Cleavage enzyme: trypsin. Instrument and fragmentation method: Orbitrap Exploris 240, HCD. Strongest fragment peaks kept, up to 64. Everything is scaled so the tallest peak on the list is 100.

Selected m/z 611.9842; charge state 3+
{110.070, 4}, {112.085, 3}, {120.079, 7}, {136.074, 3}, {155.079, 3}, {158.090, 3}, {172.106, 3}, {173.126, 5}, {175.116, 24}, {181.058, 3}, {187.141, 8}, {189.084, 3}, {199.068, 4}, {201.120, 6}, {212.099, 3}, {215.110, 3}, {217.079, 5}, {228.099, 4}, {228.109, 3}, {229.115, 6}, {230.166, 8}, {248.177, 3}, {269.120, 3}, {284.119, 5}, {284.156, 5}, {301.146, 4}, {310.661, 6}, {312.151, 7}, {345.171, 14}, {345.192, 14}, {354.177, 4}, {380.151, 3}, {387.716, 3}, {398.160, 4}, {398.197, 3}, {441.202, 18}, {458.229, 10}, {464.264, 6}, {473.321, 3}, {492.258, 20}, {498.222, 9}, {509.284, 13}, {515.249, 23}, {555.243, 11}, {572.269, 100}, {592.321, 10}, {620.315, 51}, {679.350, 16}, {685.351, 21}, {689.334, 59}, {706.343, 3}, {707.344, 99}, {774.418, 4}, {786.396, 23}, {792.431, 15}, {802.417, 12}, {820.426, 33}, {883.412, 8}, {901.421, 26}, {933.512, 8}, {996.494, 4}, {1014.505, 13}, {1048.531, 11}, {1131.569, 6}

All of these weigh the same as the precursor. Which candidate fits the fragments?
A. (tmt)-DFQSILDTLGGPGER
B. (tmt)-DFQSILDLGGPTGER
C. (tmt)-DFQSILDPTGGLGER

Answer: A
How many b and y ions match? 15 for A, 11 for B and 11 for C.

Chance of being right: 99%
Fragment annotation: imm. R-NH3 = 112.09; imm. F = 120.08; int GP = 155.08; y1-NH3 = 158.09; int SI-CO = 173.13; y1 = 175.12; int DT-CO = 189.08; int DT-H2O = 199.07; int SI = 201.12; int GGP = 212.10; int DT = 217.08; int LD = 229.12; tag ion = 230.17; int GGPG = 269.12; int PGE = 284.12; b1 = 345.19; y4-NH3 = 441.20; y4 = 458.23; a2 = 464.26; b2 = 492.26; y5-NH3 = 498.22; y5 = 515.25; y6-NH3 = 555.24; y6 = 572.27; a3 = 592.32; b3 = 620.32; a4 = 679.35; y7 = 685.35; b4-H2O = 689.33; b4 = 707.34; y8 = 786.40; a5 = 792.43; b5-H2O = 802.42; b5 = 820.43; y9-H2O = 883.41; y9 = 901.42; b6 = 933.51; y10-H2O = 996.49; y10 = 1014.51; b7 = 1048.53; b8-H2O = 1131.57